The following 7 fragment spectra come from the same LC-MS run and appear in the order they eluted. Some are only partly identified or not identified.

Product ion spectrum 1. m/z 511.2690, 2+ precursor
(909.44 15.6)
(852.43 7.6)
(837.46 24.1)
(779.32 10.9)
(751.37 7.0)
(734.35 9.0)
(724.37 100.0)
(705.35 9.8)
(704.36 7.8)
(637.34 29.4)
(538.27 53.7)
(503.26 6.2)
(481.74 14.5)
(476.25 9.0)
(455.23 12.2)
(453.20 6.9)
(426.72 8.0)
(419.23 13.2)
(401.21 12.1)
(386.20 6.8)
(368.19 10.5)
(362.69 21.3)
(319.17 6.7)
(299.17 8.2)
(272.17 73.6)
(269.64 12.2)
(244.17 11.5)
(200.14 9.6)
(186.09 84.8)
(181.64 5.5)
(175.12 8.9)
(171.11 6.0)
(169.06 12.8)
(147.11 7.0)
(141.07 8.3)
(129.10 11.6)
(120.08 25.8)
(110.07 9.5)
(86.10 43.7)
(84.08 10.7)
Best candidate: not identified
Observed mass: 1020.523 Da
Seems to contain ions of: KAADVHEPR (2+), giving 175.12 [y1]; 200.14 [b2]; 272.17 [y2]; 386.20 [b4]; 401.21 [y3]; 538.27 [y4]; 637.34 [y5]; 751.37 [b7]

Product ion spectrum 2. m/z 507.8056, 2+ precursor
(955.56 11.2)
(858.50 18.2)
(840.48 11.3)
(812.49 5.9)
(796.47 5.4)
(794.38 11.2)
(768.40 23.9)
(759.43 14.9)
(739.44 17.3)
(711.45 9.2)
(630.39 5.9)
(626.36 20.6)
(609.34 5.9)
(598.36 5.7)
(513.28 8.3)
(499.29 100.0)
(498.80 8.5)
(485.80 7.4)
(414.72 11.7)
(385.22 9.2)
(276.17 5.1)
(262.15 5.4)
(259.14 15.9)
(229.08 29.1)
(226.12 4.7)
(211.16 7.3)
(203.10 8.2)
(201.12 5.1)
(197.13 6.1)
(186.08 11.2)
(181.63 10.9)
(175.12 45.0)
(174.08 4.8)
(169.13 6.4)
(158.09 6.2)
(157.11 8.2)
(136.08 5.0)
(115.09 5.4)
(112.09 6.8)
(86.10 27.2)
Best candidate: RIINELTR (prob. 0.35) / REIGGILTR (prob. 0.35)
Observed mass: 1013.597 Da
Assigned peaks (first sequence):
(955.56 11.2) (?)
(858.50 18.2) (y7)
(840.48 11.3) (b7)
(812.49 5.9) (?)
(796.47 5.4) (?)
(794.38 11.2) (?)
(768.40 23.9) (?)
(759.43 14.9) (?)
(739.44 17.3) (b6)
(711.45 9.2) (a6)
(630.39 5.9) (?)
(626.36 20.6) (b5)
(609.34 5.9) (b5-NH3)
(598.36 5.7) (a5)
(513.28 8.3) (?)
(499.29 100.0) (parent-NH3++)
(498.80 8.5) (parent-H2O++)
(485.80 7.4) (?)
(414.72 11.7) (?)
(385.22 9.2) (?)
(276.17 5.1) (y2)
(262.15 5.4) (?)
(259.14 15.9) (y2-NH3)
(229.08 29.1) (?)
(226.12 4.7) (?)
(211.16 7.3) (?)
(203.10 8.2) (?)
(201.12 5.1) (?)
(197.13 6.1) (?)
(186.08 11.2) (?)
(181.63 10.9) (?)
(175.12 45.0) (y1)
(174.08 4.8) (?)
(169.13 6.4) (?)
(158.09 6.2) (y1-NH3)
(157.11 8.2) (y1-H2O)
(136.08 5.0) (?)
(115.09 5.4) (?)
(112.09 6.8) (immonium R-NH3)
(86.10 27.2) (immonium L/I)

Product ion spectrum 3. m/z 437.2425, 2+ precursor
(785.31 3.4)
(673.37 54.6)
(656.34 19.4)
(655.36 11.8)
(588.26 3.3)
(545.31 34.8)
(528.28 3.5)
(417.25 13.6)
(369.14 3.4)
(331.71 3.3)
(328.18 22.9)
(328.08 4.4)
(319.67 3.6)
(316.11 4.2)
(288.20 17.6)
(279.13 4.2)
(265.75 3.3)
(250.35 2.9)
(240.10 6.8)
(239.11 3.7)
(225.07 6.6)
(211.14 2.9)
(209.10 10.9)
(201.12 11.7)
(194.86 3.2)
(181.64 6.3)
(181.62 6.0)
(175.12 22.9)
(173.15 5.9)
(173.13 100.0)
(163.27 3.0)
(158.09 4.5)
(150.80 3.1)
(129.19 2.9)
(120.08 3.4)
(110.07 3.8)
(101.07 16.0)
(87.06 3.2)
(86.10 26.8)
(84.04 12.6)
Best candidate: TVQAEGIR (prob. 0.65)
Observed mass: 872.470 Da
Assigned peaks:
(785.31 3.4) (?)
(673.37 54.6) (y6)
(656.34 19.4) (y6-NH3)
(655.36 11.8) (y6-H2O)
(588.26 3.3) (?)
(545.31 34.8) (y5)
(528.28 3.5) (y5-NH3)
(417.25 13.6) (?)
(369.14 3.4) (?)
(331.71 3.3) (?)
(328.18 22.9) (y6-H2O++)
(328.08 4.4) (?)
(319.67 3.6) (?)
(316.11 4.2) (?)
(288.20 17.6) (y2)
(279.13 4.2) (?)
(265.75 3.3) (?)
(250.35 2.9) (?)
(240.10 6.8) (?)
(239.11 3.7) (?)
(225.07 6.6) (?)
(211.14 2.9) (?)
(209.10 10.9) (?)
(201.12 11.7) (b2)
(194.86 3.2) (?)
(181.64 6.3) (?)
(181.62 6.0) (?)
(175.12 22.9) (y1)
(173.15 5.9) (?)
(173.13 100.0) (a2)
(163.27 3.0) (?)
(158.09 4.5) (y1-NH3)
(150.80 3.1) (?)
(129.19 2.9) (?)
(120.08 3.4) (?)
(110.07 3.8) (?)
(101.07 16.0) (immonium Q)
(87.06 3.2) (?)
(86.10 26.8) (immonium L/I)
(84.04 12.6) (immonium E-H2O)

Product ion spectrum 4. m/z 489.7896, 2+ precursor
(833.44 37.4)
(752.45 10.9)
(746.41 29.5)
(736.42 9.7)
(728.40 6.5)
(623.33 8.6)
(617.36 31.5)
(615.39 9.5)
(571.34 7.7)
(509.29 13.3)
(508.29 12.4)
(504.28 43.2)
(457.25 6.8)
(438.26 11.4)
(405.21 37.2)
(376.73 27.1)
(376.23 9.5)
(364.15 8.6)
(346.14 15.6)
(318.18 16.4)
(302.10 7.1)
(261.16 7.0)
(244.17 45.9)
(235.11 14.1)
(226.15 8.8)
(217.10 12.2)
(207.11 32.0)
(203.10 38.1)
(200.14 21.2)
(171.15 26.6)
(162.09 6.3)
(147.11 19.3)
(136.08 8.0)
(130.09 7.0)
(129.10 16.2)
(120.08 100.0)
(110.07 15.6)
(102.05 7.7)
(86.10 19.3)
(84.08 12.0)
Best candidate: none found
Observed mass: 977.565 Da
Seems to contain ions of: FSEIVSGGGK (2+), giving 147.11 [y1]; 235.11 [b2]; 261.16 [y3]; 318.18 [y4]; 364.15 [b3]; 405.21 [y5]; 504.28 [y6]; 617.36 [y7]; 746.41 [y8]; 833.44 [y9]

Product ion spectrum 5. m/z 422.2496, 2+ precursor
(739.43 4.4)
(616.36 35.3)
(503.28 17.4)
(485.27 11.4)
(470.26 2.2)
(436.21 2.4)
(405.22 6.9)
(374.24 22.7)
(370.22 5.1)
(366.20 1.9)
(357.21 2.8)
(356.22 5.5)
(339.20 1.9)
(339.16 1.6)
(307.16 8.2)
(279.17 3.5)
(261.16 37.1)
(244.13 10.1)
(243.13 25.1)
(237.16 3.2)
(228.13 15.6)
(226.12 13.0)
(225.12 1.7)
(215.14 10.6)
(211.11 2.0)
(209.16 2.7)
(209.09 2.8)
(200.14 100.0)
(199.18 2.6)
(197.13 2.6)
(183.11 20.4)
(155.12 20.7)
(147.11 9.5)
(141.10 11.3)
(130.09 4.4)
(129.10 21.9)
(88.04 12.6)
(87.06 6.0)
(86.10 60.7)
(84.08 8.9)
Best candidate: NILEINK (prob. 0.90)
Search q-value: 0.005; Observed mass: 842.485 Da
Assigned peaks:
(739.43 4.4) (?)
(616.36 35.3) (y5)
(503.28 17.4) (y4)
(485.27 11.4) (y4-H2O)
(470.26 2.2) (b4)
(436.21 2.4) (?)
(405.22 6.9) (?)
(374.24 22.7) (y3)
(370.22 5.1) (?)
(366.20 1.9) (?)
(357.21 2.8) (y3-NH3)
(356.22 5.5) (int ILE)
(339.20 1.9) (?)
(339.16 1.6) (?)
(307.16 8.2) (?)
(279.17 3.5) (?)
(261.16 37.1) (y2)
(244.13 10.1) (y2-NH3)
(243.13 25.1) (int LE)
(237.16 3.2) (?)
(228.13 15.6) (b2)
(226.12 13.0) (?)
(225.12 1.7) (int LE-H2O)
(215.14 10.6) (int LE-CO)
(211.11 2.0) (b2-NH3)
(209.16 2.7) (?)
(209.09 2.8) (?)
(200.14 100.0) (a2)
(199.18 2.6) (?)
(197.13 2.6) (?)
(183.11 20.4) (?)
(155.12 20.7) (?)
(147.11 9.5) (y1)
(141.10 11.3) (?)
(130.09 4.4) (y1-NH3)
(129.10 21.9) (y1-H2O)
(88.04 12.6) (?)
(87.06 6.0) (a1)
(86.10 60.7) (immonium L/I)
(84.08 8.9) (immonium K-NH3)

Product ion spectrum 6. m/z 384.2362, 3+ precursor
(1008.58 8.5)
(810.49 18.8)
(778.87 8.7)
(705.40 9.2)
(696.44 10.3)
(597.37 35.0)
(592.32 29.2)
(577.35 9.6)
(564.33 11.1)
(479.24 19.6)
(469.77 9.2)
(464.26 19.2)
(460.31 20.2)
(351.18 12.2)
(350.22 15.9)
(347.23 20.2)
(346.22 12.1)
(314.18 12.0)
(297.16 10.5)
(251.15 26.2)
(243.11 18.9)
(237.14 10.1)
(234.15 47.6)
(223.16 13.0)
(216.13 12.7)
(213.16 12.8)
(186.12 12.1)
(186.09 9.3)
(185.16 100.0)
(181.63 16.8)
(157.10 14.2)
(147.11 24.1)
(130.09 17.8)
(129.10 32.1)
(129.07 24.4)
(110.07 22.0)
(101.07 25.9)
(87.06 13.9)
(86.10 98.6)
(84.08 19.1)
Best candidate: LVGANVHLISK (prob. 0.99)
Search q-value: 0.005; Observed mass: 1149.687 Da
Assigned peaks:
(1008.58 8.5) (?)
(810.49 18.8) (y7)
(778.87 8.7) (?)
(705.40 9.2) (?)
(696.44 10.3) (y6)
(597.37 35.0) (y5)
(592.32 29.2) (?)
(577.35 9.6) (?)
(564.33 11.1) (?)
(479.24 19.6) (?)
(469.77 9.2) (y9++)
(464.26 19.2) (int NVHL)
(460.31 20.2) (y4)
(351.18 12.2) (int NVH)
(350.22 15.9) (int VHL)
(347.23 20.2) (y3)
(346.22 12.1) (?)
(314.18 12.0) (?)
(297.16 10.5) (?)
(251.15 26.2) (int HL)
(243.11 18.9) (int GAN)
(237.14 10.1) (int VH)
(234.15 47.6) (y2)
(223.16 13.0) (int HL-CO)
(216.13 12.7) (y2-H2O)
(213.16 12.8) (b2)
(186.12 12.1) (?)
(186.09 9.3) (int AN)
(185.16 100.0) (a2)
(181.63 16.8) (?)
(157.10 14.2) (int VG)
(147.11 24.1) (y1)
(130.09 17.8) (y1-NH3)
(129.10 32.1) (y1-H2O)
(129.07 24.4) (int GA)
(110.07 22.0) (immonium H)
(101.07 25.9) (int GA-CO)
(87.06 13.9) (immonium N)
(86.10 98.6) (immonium L/I)
(84.08 19.1) (immonium K-NH3)

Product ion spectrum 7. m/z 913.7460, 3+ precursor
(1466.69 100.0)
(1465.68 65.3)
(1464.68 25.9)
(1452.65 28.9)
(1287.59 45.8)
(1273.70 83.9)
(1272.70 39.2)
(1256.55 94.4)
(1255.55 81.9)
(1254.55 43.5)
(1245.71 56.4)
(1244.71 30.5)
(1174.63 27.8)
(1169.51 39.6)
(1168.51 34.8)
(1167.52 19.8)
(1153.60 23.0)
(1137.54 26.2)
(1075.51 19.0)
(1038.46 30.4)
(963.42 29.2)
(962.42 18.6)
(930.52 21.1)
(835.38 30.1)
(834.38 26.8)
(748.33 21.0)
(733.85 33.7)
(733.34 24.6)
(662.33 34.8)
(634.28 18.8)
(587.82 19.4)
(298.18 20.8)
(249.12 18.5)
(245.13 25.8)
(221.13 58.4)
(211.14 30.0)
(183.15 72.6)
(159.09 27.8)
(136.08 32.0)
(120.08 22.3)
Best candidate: no confident match
Observed mass: 2738.216 Da

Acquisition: Sample species: Arabidopsis thaliana. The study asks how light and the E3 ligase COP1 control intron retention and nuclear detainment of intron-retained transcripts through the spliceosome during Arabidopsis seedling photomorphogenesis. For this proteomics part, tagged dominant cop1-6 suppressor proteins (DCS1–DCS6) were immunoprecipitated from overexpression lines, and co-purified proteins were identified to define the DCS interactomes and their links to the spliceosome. Sample details: genotype: DCS3 overexpression (HA tag); treatment: immunoprecipitation bait DCS3 (HA tag). The proteins underwent trypsin digestion. Acquisition: HCD on Orbitrap Fusion.